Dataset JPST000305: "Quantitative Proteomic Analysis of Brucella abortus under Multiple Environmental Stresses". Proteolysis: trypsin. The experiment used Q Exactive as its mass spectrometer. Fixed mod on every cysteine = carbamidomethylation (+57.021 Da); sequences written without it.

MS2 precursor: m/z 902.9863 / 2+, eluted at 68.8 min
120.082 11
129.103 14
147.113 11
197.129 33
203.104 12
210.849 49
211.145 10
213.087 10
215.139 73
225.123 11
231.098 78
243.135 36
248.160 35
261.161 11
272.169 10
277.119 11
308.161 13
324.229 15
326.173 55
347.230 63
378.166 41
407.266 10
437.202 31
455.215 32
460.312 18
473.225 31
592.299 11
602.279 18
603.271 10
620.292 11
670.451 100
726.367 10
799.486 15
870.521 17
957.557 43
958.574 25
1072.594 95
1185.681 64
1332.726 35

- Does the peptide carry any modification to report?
  Negative.

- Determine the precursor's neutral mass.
  The value is 1803.958 Da, the product of (m/z − 1.00728) and 2.

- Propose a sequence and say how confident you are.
  EITEFLDSAEPLIVTK (prob. 99%)

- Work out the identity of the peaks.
  147.113 is y(1), 248.160 is y(2), 347.230 is y(3), 460.312 is y(4), 670.451 is y(6), 799.486 is y(7), 870.521 is y(8), 957.557 is y(9), 1072.594 is y(10), 1185.681 is y(11), 1332.726 is y(12), 243.135 is b(2), 473.225 is b(4), 620.292 is b(5), 129.103 is y(1)-H2O, 225.123 is b(2)-H2O, 326.173 is b(3)-H2O, 455.215 is b(4)-H2O, 602.279 is b(5)-H2O, 215.139 is a(2), 592.299 is a(5), 203.104 is internal TE-CO, 211.145 is internal PL, 213.087 is internal TE-H2O, 231.098 is internal TE, 261.161 is internal FL, 277.119 is internal EF, 324.229 is internal PLI, 378.166 is internal TEF, 120.082 is imm(F)